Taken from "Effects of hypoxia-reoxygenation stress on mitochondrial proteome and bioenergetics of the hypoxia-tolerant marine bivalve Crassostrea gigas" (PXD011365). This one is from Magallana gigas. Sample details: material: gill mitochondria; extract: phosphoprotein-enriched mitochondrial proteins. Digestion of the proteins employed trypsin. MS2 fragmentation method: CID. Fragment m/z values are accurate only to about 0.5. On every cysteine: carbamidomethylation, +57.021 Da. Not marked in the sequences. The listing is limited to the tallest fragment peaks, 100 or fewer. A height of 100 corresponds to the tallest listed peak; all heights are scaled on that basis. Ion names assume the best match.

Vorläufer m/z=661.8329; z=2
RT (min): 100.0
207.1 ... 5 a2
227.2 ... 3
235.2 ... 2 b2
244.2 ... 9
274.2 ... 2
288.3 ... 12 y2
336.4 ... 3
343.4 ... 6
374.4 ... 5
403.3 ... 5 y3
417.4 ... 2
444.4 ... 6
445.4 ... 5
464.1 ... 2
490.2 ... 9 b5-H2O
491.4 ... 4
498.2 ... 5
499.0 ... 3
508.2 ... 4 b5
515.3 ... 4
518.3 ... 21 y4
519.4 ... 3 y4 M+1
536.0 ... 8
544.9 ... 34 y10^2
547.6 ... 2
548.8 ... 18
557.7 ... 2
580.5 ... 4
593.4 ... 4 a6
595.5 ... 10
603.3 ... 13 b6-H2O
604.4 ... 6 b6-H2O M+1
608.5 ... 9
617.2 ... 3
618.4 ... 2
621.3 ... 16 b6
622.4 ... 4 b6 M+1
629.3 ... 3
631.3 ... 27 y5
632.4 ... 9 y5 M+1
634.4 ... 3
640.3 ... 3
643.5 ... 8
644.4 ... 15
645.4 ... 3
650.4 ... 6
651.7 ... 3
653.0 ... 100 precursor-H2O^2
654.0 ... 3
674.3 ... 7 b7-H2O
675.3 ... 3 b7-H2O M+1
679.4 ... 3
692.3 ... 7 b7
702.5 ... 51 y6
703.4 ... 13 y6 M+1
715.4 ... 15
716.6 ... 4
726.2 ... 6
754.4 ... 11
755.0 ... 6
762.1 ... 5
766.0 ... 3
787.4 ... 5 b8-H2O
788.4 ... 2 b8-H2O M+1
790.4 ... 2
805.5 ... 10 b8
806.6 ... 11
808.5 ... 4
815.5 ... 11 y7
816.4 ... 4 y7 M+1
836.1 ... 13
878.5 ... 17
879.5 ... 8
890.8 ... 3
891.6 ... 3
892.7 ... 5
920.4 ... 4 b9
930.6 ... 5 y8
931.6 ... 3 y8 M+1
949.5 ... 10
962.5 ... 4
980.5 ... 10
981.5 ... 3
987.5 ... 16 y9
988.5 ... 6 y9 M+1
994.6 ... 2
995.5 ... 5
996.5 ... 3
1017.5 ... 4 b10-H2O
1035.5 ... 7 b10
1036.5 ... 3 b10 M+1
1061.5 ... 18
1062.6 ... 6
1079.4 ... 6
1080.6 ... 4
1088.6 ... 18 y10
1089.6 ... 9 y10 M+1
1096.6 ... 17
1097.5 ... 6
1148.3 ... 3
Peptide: SFTGDIAIDDIR
ID confidence: low
Lower-ranked matches: SFTGDIALDDIR - low